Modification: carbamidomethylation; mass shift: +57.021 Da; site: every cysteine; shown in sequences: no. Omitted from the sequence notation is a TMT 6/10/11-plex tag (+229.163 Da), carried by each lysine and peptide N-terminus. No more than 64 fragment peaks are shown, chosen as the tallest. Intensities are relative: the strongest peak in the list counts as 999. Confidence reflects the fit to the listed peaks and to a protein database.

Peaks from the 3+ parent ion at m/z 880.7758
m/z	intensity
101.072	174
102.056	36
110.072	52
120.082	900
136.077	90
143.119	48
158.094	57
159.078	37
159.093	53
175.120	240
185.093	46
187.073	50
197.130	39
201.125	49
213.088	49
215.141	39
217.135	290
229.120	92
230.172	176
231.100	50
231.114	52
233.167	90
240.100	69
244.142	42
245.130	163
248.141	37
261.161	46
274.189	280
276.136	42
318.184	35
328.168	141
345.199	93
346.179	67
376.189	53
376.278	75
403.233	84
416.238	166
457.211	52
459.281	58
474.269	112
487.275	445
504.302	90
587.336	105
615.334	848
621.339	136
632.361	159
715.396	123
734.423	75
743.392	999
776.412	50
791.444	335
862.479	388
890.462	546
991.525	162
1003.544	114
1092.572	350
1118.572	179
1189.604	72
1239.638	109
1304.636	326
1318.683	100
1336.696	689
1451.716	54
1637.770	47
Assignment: DAAQQFIDADPFTEAGLFAEVR
Match confidence: 0.99
Chemical formula: C116[13C]4H179N28[15N]O38
Calculated monoisotopic mass: 2639.3070 Da
Precursor mass error: -0.6 ppm
Matched intensity: 91%
Bonds covered: 21 of 21
Precursor neutral mass: 2639.306 Da
Fragment annotation: 175.120 y1 | 274.189 y2 | 403.233 y3 | 474.269 y4 | 621.339 y5 | 734.423 y6 | 791.444 y7 | 862.479 y8 | 991.525 y9 | 1092.572 y10 | 1239.638 y11 | 1336.696 y12 | 1451.716 y13 | 345.199 b1 | 416.238 b2 | 487.275 b3 | 615.334 b4 | 743.392 b5 | 890.462 b6 | 1003.544 b7 | 1118.572 b8 | 1189.604 b9 | 1304.636 b10 | 158.094 y1-NH3 | 1318.683 y12-H2O | 459.281 a3 | 587.336 a4 | 715.396 a5 | 159.078 internal DA-CO | 185.093 internal DP-CO | 187.073 internal DA | 201.125 internal ID-CO | 213.088 internal DP | 217.135 internal PF-CO | 229.120 internal ID | 231.100 internal TE | 233.167 internal FI-CO | 245.130 internal PF | 248.141 internal QF-CO | 261.161 internal FI | 276.136 internal QF | 318.184 internal GLF | 328.168 internal PFT-H2O | 346.179 internal PFT | 376.189 internal FID | 101.072 imm Q | 102.056 imm E | 120.082 imm F | 230.172 cleaved tag

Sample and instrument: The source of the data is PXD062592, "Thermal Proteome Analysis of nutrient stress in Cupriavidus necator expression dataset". Derived from Cupriavidus necator H16. Recorded for this sample: strain: H16; material: cells. The digest was prepared with trypsin. Spectra from Q Exactive. Fragment peaks have been charge-reduced to 1+ wherever their charge could be determined.